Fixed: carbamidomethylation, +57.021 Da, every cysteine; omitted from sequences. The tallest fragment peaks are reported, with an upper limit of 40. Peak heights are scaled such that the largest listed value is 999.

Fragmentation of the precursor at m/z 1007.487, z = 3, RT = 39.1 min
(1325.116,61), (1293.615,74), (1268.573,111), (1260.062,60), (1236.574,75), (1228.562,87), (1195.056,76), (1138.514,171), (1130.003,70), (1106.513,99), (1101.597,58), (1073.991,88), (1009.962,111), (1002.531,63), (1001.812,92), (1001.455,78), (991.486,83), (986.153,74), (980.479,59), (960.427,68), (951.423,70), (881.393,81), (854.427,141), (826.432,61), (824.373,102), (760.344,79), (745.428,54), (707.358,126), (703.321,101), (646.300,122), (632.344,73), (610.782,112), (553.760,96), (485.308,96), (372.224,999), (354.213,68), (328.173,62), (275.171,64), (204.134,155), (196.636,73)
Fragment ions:
y2 +GK	204.134
y3 +A	275.171
y4 +P	372.224
y5 +I	485.308
y6 +M[Oxidation]	632.344
y7 +I	745.428
y9 +QE	1002.531
y10 +V	1101.597
b4	328.173
b8	707.358
b9 +F	854.427
b10 +H	991.486
b11 +D	1106.513
b11 2+	553.760
b12 2+ +N	610.782
b13 2+ +A	646.300
b14 2+ +N	703.321
b16 2+ +GG	760.344
b17 2+ +Q	824.373
b18 2+ +N	881.393
b20 2+ +GT	960.427
b21 2+ +V	1009.962
b22 2+ +Q	1073.991
b23 2+ +E	1138.514
b24 2+ +I	1195.056
b25 2+ +M[Oxidation]	1268.573
b26 2+ +I	1325.116
y4-H2O	354.213
b20-H2O 2+	951.423
b21-NH3 2+	1001.455
b23-NH3 2+	1130.003
b25-NH3 2+	1260.062
a9	826.432
precursor-CH4SO 3+	986.153
precursor-NH3 3+	1001.812
Interpretation: GRGGPPGQFHDNANGGQNGTVQEIM[Oxidation]IPAGK
Confidence: 99%
Mods: oxidation on M25; Matched intensity: 92%; Bonds covered: 20 of 29; Protein's organism: Homo sapiens

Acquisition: Sample: Homo sapiens. Sample details: strain: HEK293; material: cells; fraction: 07. Proteolytic enzyme: trypsin. The technique used to fragment the peptides was HCD.